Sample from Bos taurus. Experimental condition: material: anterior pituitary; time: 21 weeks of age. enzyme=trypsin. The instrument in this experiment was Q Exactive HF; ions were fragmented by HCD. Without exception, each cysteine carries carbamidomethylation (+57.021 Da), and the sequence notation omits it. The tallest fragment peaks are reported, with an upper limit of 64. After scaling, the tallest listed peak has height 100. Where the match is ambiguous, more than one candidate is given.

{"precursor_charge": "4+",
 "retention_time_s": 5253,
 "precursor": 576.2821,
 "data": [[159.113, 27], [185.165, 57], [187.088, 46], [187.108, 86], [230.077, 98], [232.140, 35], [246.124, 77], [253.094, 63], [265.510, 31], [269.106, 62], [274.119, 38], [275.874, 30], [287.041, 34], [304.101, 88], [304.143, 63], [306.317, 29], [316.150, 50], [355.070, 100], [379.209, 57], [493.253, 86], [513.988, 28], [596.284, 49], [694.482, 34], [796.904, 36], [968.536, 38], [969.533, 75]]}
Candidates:
- VIMHDPFAMRPFFGYNFGR, 60%
Observed mass: 2301.099 Da
Explained peaks:
  493.253 y4
  379.209 y3
  185.165 a2
  596.284 b5
  232.140 y2